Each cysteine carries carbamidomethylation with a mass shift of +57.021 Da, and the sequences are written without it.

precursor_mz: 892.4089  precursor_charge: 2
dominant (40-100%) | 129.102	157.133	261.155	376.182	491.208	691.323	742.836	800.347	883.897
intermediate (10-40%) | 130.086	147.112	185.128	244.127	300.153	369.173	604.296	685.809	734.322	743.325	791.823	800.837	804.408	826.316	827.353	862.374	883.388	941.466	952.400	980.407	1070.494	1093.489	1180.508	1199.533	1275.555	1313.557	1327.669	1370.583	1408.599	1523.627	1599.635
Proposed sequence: AIDNGNEEHISLDDNK
Confidence: firm
Modifications: none
Error: +0.7 ppm
Bond coverage: 13 of 15
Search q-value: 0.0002
Source protein: Kinesin-like calmodulin-binding protein (AXG93_4225s1170, A0A176WSK4)
Residues: 495-510
Taxon: Marchantia polymorpha
Residues the ladder does not order: A1-I2, G5-N6
Assigned peaks: y2 (261.155), a2 (157.133), y6 (691.323), y14^2 (800.347), precursor-17^2 (883.897), y13^2 (742.836), y1-18 (129.102), y3 (376.182), y4 (491.208), b10 (1093.489), y7 (804.408), b9 (980.407), y8 (941.466), b2 (185.128), precursor-18^2 (883.388), y1 (147.112), y12^2 (685.809), y2-17 (244.127), y14-17^2 (791.823), y1-17 (130.086), y9 (1070.494), b11 (1180.508), b3 (300.153), y5 (604.296), y13-17^2 (734.322), y10 (1199.533), b8-17 (826.316)

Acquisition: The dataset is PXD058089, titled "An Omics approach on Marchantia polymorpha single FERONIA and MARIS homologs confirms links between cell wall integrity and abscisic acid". Organism: Marchantia polymorpha. Digestion of the proteins employed trypsin. Instrument: Q Exactive Plus, HCD.